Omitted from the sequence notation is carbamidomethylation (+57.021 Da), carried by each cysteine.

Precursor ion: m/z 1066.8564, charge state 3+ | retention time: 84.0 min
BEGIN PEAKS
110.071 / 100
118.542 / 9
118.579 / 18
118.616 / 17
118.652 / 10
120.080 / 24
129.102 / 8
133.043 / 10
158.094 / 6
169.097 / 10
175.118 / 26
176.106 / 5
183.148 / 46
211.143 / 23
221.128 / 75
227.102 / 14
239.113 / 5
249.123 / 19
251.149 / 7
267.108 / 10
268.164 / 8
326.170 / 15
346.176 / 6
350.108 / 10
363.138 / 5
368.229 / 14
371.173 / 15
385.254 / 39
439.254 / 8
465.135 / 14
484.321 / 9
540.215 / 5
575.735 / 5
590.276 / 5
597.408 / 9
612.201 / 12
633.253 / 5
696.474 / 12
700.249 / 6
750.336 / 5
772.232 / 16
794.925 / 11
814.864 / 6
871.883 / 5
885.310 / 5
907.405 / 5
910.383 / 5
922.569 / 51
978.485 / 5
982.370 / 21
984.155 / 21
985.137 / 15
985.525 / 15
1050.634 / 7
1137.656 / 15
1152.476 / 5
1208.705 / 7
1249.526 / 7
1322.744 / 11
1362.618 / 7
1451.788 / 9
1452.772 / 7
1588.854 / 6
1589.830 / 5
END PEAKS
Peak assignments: y1 +R = 175.118, y3 +PI = 385.254, y4 +V = 484.321, y5 +L = 597.408, y6 +V = 696.474, y8 +PE = 922.569, y9 +Q = 1050.634, y10 +S = 1137.656, y11 +A = 1208.705, y12 +N = 1322.744, y13 +E = 1451.788, y14 +H = 1588.854, y14^2 = 794.925, y26^3 = 984.155, b2 +TF = 249.123, b3 +P = 346.176, y1-NH3 = 158.094, y3-NH3 = 368.229, a2 = 221.128, internal-PA = 169.097, internal-PL-CO = 183.148, internal-PL = 211.143, internal-PE = 227.102, internal-HE-CO = 239.113, internal-IH = 251.149, internal-HE = 267.108, internal-PAV = 268.164, internal-PEV = 326.170, internal-DHD[-18.0106] = 350.108, internal-PLC = 371.173, internal-PEVL = 439.254, internal-DDHD[-18.0106] = 465.135, imm H = 110.071, imm F = 120.080, imm C(cam) = 133.043
Putative peptide: TFPLCFDDHD[-18.0106]PAVIHENASQPEVLVPIR [outside chance, 30%]; else TFPLCFD[-18.0106]DHDPAVIHENASQPEVLVPIR [outside chance, 30%]; else TFPLCFDD[-18.0106]HDPAVIHENASQPEVLVPIR [outside chance, 30%]; else something unlisted [outside chance, 10%]
Protein match: SWI/SNF-related matrix-associated actin-dependent regulator of chromatin subfamily B member 1 (SMARCB1, Q12824)
Organism: Homo sapiens

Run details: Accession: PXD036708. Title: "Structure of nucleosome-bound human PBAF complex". organism=Homo sapiens. PBAF (expressed in Expi293F cells) mixed 1:1 with acetylated nucleosome plus ADP-BeF3, cross-linked with DSS, acetone precipitated, reduced, alkylated, trypsin digested, C18 desalted; EASY-nLC, Q Exactive DDA, pLink2 analysis. Experimental condition: strain: Expi293F; material: purified recombinant PBAF complex bound to acetylated nucleosome; treatment: DSS cross-linking with ADP-BeF3. The proteins had been digested by trypsin. Instrument: Q Exactive, HCD.